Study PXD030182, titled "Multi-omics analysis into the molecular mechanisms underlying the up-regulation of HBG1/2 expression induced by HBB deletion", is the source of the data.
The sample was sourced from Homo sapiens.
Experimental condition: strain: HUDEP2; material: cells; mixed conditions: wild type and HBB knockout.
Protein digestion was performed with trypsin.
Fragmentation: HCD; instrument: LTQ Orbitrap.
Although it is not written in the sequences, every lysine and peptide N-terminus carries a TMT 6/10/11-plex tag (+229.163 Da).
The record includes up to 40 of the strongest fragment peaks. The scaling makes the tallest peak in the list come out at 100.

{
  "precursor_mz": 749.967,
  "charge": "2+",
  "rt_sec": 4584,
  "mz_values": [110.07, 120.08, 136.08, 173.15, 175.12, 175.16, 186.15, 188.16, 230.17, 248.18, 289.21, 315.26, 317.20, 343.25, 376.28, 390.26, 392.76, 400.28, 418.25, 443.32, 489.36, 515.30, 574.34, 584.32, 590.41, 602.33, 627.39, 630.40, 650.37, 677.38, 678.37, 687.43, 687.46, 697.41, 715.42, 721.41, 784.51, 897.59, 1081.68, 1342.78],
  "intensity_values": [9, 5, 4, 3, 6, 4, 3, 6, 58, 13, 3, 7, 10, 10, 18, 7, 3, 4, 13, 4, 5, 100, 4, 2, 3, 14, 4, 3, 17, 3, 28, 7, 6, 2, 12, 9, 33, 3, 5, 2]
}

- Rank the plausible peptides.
  STPSLPPTLK
ID confidence: very high
Other candidates: none found

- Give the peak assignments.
  b3 at 515.30 | tag ion at 230.17 | y5 at 784.51 | y1 at 376.28 | b4 at 602.33 | b2 at 418.25 | b5 at 715.42 | b1 at 317.20 | a5 at 687.43 | a2 at 390.26 | y4 at 687.46 | y8 at 1081.68 | y2 at 489.36 | a4 at 574.34 | y5++ at 392.76 | y3 at 590.41 | a1 at 289.21 | y6 at 897.59 | b5-H2O at 697.41 | b4-H2O at 584.32

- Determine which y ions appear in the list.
  y1, y2, y3, y4, y5, y6 and y8.

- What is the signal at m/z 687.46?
  The ion y4 gives the peak at m/z 687.46; it corresponds to the last 4 residues (PTLK), charge 1+.